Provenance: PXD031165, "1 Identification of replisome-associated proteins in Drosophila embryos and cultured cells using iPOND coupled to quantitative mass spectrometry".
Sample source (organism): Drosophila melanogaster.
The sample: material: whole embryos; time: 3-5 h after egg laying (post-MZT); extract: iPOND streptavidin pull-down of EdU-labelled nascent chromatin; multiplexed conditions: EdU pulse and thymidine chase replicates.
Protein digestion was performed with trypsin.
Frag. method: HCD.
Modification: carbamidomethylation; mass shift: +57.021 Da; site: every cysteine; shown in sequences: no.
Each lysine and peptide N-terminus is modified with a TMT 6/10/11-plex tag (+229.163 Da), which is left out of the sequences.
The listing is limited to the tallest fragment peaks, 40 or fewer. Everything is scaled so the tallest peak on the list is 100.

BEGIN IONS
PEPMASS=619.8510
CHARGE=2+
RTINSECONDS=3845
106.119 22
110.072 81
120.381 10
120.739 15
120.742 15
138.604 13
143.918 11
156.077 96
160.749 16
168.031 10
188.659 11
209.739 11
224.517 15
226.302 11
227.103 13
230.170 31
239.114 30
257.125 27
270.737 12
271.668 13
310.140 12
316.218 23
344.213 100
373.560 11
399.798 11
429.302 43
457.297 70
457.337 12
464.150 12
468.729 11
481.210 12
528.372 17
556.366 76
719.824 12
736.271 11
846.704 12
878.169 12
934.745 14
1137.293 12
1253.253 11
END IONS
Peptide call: NIVPETVTH - high
Chemical formula: C52[13C]4H92N13[15N]O17
Monoisotopic mass: 1237.6869 Da
Share of listed intensity explained: 63%
Backbone bonds with an ion: 5 of 8
Specificity: one end was not made by the enzyme
Peaks accounted for: 156.077 -> y1, 257.125 -> y2, 344.213 -> b1, 457.297 -> b2, 556.366 -> b3, 239.114 -> y2-H2O, 316.218 -> a1, 429.302 -> a2, 528.372 -> a3, 227.103 -> internal PE, 110.072 -> imm(H), 230.170 -> intact tag